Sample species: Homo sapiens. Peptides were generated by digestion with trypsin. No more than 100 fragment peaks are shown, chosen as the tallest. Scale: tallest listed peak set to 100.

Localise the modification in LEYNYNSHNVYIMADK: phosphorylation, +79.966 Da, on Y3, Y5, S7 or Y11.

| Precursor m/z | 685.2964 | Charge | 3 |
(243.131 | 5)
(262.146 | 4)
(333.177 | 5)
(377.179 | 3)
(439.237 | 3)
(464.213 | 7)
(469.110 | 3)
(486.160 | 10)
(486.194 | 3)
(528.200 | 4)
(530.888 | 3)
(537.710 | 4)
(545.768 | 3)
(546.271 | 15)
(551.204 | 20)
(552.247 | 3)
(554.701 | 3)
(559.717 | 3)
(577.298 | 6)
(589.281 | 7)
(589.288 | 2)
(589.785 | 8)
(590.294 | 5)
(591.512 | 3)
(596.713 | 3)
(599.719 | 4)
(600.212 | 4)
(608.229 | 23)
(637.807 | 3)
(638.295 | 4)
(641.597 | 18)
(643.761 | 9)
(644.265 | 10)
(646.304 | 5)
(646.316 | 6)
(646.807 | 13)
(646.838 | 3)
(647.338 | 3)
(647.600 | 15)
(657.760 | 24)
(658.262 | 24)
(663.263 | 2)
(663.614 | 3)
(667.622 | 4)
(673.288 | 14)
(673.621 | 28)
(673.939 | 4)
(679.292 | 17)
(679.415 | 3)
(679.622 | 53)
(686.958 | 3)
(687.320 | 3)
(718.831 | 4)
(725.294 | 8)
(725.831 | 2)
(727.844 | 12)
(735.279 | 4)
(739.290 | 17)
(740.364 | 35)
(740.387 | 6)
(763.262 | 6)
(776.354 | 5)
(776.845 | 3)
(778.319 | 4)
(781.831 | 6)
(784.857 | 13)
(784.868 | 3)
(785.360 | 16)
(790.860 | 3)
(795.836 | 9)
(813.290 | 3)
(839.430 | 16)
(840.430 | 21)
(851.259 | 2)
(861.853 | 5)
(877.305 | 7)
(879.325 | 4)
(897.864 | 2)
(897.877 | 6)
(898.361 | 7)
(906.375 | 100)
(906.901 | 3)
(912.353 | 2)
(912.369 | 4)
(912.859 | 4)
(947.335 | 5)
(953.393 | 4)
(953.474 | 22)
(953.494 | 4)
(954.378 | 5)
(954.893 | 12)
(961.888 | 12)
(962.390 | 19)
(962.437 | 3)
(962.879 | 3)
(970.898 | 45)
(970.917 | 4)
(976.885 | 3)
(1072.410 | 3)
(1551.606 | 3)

The fragment evidence, b3+ at 486.160, y12++ at 727.844 and y13++ at 784.857, agrees with Y3 but not with Y5. The signal assigned to b3+ at 486.160, y12++ at 727.844 and y13++ at 784.857 is compatible with Y3 and not with S7. Take b9++ at 608.229, b10++ at 657.760 and y6+ at 740.364: this evidence fits Y3 and not Y11. Site: Y3. Peptide: LEY[Phospho]NYNSHNVYIMADK.

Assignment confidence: 99%
Peak assignments: b2+ (243.131), y3+ (333.177), int. NVY (377.179), y4+ (464.213), b3+ (486.160), y9++ (545.768), b8++ (551.204), y5+ (577.298), y10++ (589.288), b9-NH3++ (599.719), b4+ (600.212), b9++ (608.229), y11-NH3++ (637.807), y11++ (646.304), y15+++ (647.600), b10++ (657.760), b10++ isotope (658.262), p-H2O+++ (679.292), p-NH3+++ (679.622), y12-H2O++ (718.831), y12++ (727.844), b11++ (739.290), y6+ (740.364), b5+ (763.262), y13-NH3++ (776.354), y13++ (784.857), y13++ isotope (785.360), b12++ (795.836), y7+ (839.430), b6+ (877.305), y14-NH3++ (897.864), y14++ (906.375), b7-NH3+ (947.335), y8+ (953.474), b15++ (954.378), y15-H2O++ (961.888), y15-NH3++ (962.390), y15++ (970.898)